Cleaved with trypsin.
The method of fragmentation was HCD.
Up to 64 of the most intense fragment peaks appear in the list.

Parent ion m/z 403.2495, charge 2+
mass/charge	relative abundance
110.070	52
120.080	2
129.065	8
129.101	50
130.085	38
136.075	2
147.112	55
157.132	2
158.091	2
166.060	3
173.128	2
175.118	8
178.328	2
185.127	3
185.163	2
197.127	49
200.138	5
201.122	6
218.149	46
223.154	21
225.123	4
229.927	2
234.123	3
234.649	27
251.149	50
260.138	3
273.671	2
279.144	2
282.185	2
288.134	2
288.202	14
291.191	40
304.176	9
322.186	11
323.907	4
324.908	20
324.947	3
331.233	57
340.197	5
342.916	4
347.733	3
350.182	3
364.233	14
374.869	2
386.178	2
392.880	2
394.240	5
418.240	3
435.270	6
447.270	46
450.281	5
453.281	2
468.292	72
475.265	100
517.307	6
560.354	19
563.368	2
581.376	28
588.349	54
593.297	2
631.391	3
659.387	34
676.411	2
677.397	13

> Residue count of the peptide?
Peptide length = 7 residues.

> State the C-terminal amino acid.
The residue is lysine (K).

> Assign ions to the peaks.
{"147.11": "y1 +K", "218.15": "y2 +A", "331.23": "y3 +L", "468.29": "y4 +H", "234.65": "y4++", "581.38": "y5 +L", "291.19": "y5++", "347.73": "y6++ +I", "225.12": "b2 +[Glu->pyro-Glu]-EI", "475.27": "b4 +LH", "588.35": "b5 +L", "659.39": "b6 +A", "129.10": "y1-H2O", "130.09": "y1-NH3", "200.14": "y2-H2O", "201.12": "y2-NH3", "450.28": "y4-H2O", "197.13": "a2", "447.27": "a4", "560.35": "a5", "631.39": "a6", "394.24": "precursor-H2O++", "157.13": "LA-CO internal", "185.13": "LA internal", "223.15": "LH-CO internal", "251.15": "LH internal", "322.19": "HLA internal", "364.23": "ILH internal", "435.27": "LHLA internal", "110.07": "imm H"}

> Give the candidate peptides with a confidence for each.
[Glu->pyro-Glu]-EILHLAK (prob. 0.90)

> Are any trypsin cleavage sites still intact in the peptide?
Zero missed sites.

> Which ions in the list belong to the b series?
b2, b4, b5 and b6.